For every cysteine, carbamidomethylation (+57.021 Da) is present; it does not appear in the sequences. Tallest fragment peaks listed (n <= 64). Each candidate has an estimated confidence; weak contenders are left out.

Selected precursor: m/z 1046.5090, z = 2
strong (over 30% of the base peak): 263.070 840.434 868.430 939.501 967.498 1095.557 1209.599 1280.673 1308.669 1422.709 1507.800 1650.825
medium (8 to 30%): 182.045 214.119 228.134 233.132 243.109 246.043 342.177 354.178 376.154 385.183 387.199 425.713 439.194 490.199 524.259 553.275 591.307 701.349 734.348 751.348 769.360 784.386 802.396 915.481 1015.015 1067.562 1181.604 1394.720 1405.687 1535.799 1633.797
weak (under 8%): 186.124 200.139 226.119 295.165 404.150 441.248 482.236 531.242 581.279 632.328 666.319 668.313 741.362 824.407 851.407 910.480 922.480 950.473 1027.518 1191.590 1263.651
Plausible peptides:
1. RTEHGSTVVQNVNIDM[+15.9949]IY: 99%
Modified residues: oxidation on M16
Molecular formula: C88H142N26O31S
Share of listed intensity explained: 80%
Cleavages seen: 14 of 17
Organism: Caenorhabditis elegans
Observed mass: 2091.003 Da
Matched peaks:
1209.60 b11
967.50 b9
1308.67 b12
868.43 b8
1095.56 b10
1280.67 a12
939.50 a9
1422.71 b13
263.07 internal DM[+15.9949]
840.43 a8
1650.83 b15
1507.80 a14
376.15 internal IDM[+15.9949]
1535.80 b14
1633.80 b15-NH3
1067.56 a10
524.26 b4
228.13 internal VQ
769.36 b7
1405.69 b13-NH3
387.20 b3
342.18 internal VQN
490.20 internal NIDM[+15.9949]
1181.60 a11
214.12 internal NV
243.11 internal QN
751.35 b7-H2O
1394.72 a13
441.25 internal VVQN
668.31 b6
741.36 a7
295.17 y2
1191.59 b11-H2O
200.14 internal VQ-CO
186.12 internal NV-CO
851.41 b8-NH3
950.47 b9-NH3
581.28 b5

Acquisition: Species of origin: Caenorhabditis elegans. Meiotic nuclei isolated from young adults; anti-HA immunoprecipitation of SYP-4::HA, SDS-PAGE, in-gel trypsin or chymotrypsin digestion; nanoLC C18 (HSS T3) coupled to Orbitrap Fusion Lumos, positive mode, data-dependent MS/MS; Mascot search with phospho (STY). Conditions of this sample: strain: syp-4::ha(ie29); gfp::cosa-1(meIs8); genotype: HA-tagged SYP-4, GFP-tagged COSA-1; material: meiotic nuclei from germline; time: young adult (48 hours after L1); medium: peptone-enriched nematode growth medium with E. coli OP50; treatment: bait: anti-HA antibody (SYP-4::HA); extract: anti-HA immunoprecipitation, in-gel digestion. Proteolysis was carried out with chymotrypsin.